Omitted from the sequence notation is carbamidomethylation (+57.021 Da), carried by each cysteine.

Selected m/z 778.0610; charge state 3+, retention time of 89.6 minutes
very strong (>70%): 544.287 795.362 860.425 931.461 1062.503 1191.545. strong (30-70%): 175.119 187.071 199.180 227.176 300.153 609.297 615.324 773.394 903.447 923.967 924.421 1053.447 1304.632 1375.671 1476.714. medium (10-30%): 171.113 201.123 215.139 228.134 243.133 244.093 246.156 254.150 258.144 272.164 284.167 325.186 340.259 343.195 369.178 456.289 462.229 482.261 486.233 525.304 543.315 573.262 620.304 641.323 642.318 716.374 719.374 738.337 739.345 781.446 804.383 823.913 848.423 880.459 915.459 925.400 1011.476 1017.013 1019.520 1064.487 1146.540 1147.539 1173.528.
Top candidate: ADIWSLGITAIEMASGTAPYHK, probability 0.99
Modifications: none
Formula: C105H162N26O32S
Monoisotopic mass: 2331.1569 Da
Mass error: +1.8 ppm
Bonds covered: 17 of 21
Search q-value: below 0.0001
Measured neutral mass: 2331.161 Da
Order not shown by the fragments: A1-D2, G7-I8, P19-Y20, H21-K22
Marked peaks:
ion	m/z
y2	284.167
y4	544.287
y5	615.324
y6	716.374
y7	773.394
y8	860.425
y9	931.461
y10	1062.503
y11	1191.545
y12	1304.632
y13	1375.671
y14	1476.714
y16++	823.913
y17++	880.459
y18++	923.967
y19++	1017.013
b2	187.071
b3	300.153
b4	486.233
b5	573.262
y11-H2O	1173.528
y18-NH3++	915.459
a3	272.164
internal-LG	171.113
internal-SL	201.123
internal-IT	215.139
internal-IE	243.133
internal-SLG	258.144
internal-GITA	343.195
Another precursor seems to contribute: AFVHWYVGEGMEEGEFSEAR/3 at m/z 777.34, with y1 175.119, y2 246.156, y4 462.229, y5 609.297, b5 641.323, y6 738.337, y7 795.362, b6 804.383, b7 903.447, y9 1053.447, b10 1146.540

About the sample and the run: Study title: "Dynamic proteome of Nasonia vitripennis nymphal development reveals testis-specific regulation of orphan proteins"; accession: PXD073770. Sample organism: Nasonia vitripennis. Digested with trypsin. Measured on Q Exactive HF.